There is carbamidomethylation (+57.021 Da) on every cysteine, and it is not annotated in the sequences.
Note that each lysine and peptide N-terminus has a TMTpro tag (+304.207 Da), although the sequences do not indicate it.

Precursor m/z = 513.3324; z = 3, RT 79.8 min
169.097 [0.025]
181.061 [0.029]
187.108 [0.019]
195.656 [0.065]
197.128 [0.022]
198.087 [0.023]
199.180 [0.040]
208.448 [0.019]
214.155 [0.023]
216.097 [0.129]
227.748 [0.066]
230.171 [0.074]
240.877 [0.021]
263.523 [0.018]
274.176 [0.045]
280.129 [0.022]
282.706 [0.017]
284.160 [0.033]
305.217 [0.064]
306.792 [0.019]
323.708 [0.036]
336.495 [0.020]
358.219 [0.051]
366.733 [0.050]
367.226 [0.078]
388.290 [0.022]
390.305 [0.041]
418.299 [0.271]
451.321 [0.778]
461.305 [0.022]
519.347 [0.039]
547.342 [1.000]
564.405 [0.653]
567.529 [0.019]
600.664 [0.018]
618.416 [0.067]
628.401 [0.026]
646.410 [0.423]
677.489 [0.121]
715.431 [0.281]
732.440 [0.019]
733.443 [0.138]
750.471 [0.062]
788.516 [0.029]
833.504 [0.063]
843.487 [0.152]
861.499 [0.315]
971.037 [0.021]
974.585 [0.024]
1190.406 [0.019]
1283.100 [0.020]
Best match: IEVSQLLK
How sure: likely, 80%
Other candidates: LEVSQILK (unlikely, 20%)
Annotated peaks for the first candidate: 169.097 internal VS-H2O, 187.108 internal VS, 198.087 internal SQ-H2O, 216.097 internal SQ, 282.706 y2²⁺, 305.217 cleaved tag, 390.305 a1, 418.299 b1, 451.321 y1, 519.347 a2, 547.342 b2, 564.405 y2, 618.416 a3, 628.401 b3-H2O, 646.410 b3, 677.489 y3, 715.431 b4-H2O, 733.443 b4, 788.516 y4-NH3, 833.504 a5, 843.487 b5-H2O, 861.499 b5, 974.585 b6

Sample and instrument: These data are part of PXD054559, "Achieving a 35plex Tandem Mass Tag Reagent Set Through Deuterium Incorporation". The analysed material came from Homo sapiens. The sample: material: cells. Digested with trypsin. How were the ions fragmented? By HCD.